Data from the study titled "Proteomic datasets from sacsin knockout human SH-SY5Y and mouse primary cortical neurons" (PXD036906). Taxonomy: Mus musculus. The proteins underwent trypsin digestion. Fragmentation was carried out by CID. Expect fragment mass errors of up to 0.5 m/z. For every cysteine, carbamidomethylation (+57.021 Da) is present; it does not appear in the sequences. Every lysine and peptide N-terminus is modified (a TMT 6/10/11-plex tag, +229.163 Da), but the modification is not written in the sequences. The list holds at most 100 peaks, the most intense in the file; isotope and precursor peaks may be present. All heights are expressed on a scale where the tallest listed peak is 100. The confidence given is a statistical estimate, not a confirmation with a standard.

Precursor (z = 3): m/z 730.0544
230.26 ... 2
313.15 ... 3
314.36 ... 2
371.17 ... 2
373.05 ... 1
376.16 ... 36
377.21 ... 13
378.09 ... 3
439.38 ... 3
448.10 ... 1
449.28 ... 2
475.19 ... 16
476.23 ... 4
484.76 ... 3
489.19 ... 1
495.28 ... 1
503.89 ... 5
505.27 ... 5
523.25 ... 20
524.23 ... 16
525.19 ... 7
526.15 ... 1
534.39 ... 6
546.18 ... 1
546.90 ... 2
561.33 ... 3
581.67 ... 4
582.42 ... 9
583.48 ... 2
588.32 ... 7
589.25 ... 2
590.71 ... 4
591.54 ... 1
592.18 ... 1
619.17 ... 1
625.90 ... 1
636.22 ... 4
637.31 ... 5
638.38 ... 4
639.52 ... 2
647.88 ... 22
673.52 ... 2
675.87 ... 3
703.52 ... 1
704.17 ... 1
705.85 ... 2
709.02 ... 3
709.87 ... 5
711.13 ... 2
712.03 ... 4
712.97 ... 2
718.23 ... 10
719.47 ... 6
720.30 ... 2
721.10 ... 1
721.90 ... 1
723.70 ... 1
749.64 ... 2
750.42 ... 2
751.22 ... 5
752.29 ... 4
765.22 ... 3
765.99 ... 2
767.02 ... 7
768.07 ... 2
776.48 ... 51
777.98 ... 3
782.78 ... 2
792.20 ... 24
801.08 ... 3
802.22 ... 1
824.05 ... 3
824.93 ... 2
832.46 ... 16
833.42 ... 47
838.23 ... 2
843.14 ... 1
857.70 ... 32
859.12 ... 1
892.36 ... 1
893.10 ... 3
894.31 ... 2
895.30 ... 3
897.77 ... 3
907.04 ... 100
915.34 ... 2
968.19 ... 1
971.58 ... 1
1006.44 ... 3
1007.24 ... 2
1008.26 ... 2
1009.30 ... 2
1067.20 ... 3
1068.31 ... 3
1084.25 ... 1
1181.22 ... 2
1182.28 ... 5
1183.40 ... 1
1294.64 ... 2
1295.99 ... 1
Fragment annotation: 376.16 -> y1 +K, 475.19 -> y2 +V, 588.32 -> y3 +L, 1006.44 -> y7, 503.89 -> y7++, 561.33 -> y8++ +D, 1182.28 -> b8, 675.87 -> b10++ +PA, 857.70 -> b13++ +SYL, 907.04 -> b14++ +V, 718.23 -> y11-NH3++, 897.77 -> b14-H2O++, 792.20 -> b12-H2O++ or b12-NH3++, 377.21 -> y1 isotope, 476.23 -> y2 isotope, 589.25 -> y3 isotope, 1183.40 -> b8 isotope
Rank 1: SYWACAVDPASYLVK
Probability: 99%
Modifications: only the fixed ones; Theoretical neutral mass: 2187.1440 Da; Mass error: -1.2 ppm; Share of listed intensity explained: 42%; Bond coverage: 6 of 14; Source protein: Tripartite motif-containing protein 46 (Trim46, Q7TNM2); Measured neutral mass: 2187.141 Da